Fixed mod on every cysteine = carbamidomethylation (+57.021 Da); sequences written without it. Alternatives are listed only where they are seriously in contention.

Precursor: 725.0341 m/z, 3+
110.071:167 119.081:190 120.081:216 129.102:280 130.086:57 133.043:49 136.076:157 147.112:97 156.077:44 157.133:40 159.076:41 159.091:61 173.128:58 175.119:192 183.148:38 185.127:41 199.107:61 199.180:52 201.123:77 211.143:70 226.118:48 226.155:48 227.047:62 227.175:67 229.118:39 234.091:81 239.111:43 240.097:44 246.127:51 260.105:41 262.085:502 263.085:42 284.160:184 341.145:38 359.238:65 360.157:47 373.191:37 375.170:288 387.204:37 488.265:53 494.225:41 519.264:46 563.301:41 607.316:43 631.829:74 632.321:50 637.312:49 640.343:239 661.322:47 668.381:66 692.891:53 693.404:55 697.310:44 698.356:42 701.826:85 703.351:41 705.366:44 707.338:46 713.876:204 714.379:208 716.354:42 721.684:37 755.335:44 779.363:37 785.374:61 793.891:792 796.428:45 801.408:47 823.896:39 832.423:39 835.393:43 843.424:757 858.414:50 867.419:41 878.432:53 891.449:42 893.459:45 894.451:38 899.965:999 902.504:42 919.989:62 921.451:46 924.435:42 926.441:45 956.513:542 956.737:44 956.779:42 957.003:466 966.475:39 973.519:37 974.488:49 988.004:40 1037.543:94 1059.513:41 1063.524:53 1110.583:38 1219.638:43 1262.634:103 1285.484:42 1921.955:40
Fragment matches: 175.119 (y1); 359.238 (y3); 801.408 (y7); 563.301 (y10++); 640.343 (y12++); 713.876 (y13++); 793.891 (y14++); 899.965 (y16++); 956.513 (y17++); 262.085 (b2); 375.170 (b3); 1037.543 (y9-NH3); 519.264 (y9-NH3++); 1262.634 (y12-NH3); 631.829 (y12-NH3++); 705.366 (y13-NH3++); 785.374 (y14-NH3++); 891.449 (y16-NH3++); 234.091 (a2); 157.133 (int AI-CO); 185.127 (int AI); 199.180 (int IL-CO); 226.118 (int PGA); 227.175 (int IL); 260.105 (int VC); 373.191 (int LVC); 387.204 (int CIL); 120.081 (immonium F); 133.043 (immonium C(cam)); 714.379 (y13++ M+1)
Ranked matches:
* TCILVCFPGAPRPSEEAIR | almost certain
Calculated mass: 2172.0820 Da
Matched intensity: 50%
Cleavages seen: 9 of 18
Observed mass: 2172.080 Da
Order not shown by the fragments: T1-C2, L4-V5, P8-G9, A10-R12, P13-E16, A17-I18

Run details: Sample conditions: run type: standard. Peptide fragmentation: HCD. Origin: chemical peptide synthesis.